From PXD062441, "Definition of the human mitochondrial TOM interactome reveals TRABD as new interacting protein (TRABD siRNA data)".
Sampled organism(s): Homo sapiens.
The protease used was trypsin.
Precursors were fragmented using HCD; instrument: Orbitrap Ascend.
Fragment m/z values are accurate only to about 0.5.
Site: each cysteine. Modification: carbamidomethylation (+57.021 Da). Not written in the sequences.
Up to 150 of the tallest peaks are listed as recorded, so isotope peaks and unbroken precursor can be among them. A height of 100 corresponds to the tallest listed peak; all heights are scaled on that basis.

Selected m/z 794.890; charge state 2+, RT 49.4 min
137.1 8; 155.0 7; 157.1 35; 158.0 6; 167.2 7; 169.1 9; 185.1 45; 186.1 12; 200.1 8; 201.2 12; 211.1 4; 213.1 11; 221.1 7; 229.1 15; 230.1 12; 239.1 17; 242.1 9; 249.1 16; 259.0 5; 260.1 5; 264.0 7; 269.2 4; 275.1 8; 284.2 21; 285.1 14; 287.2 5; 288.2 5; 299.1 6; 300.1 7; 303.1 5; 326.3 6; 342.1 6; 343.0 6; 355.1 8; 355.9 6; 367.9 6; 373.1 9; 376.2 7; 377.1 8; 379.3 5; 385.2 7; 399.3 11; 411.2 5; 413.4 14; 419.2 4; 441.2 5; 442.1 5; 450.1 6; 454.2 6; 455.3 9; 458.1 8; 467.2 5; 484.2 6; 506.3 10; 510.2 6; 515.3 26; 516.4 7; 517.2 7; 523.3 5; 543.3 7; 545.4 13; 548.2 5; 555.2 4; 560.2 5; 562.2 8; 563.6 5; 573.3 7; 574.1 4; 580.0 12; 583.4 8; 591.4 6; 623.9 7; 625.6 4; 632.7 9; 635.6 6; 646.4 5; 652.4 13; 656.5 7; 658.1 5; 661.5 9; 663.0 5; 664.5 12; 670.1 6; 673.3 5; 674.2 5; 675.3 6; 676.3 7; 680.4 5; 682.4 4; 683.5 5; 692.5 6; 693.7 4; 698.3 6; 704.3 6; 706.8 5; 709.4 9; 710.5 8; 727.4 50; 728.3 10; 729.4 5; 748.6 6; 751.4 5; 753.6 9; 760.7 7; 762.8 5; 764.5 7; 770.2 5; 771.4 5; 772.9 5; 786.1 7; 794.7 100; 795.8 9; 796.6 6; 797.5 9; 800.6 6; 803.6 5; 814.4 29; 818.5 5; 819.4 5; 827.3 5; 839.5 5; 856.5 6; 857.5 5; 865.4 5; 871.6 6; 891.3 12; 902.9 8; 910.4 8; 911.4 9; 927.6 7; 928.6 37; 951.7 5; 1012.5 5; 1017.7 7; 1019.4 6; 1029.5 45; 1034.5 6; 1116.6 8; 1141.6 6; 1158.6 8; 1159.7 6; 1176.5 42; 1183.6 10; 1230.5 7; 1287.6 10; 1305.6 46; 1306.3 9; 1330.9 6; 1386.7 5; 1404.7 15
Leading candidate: ALVEFTNSPDCLSK[+8.0142] (prob. 0.99)
Chemical formula: C62[13C]6H109N15[15N]2O24S; Calculated mass: 1587.7694 Da; Bonds covered: 10 of 13; Protein's organism: Homo sapiens; Order taken from the database: A1-L2, P9-D10, C11-L12
Explained peaks: 155.0 = y1, 157.1 = a2, 167.2 = b2-H2O, 185.1 = b2, 242.1 = y2, 284.2 = b3, 515.3 = y4, 516.4 = y4 M+1, 661.5 = b6, 727.4 = y6, 728.3 = y6 M+1, 786.1 = parent-H2O 2+, 814.4 = y7, 910.4 = y8-H2O, 911.4 = y8-NH3, 928.6 = y8, 1012.5 = y9-NH3, 1029.5 = y9, 1158.6 = y10-H2O, 1159.7 = y10-H2O M+1, 1176.5 = y10, 1287.6 = y11-H2O, 1305.6 = y11, 1404.7 = y12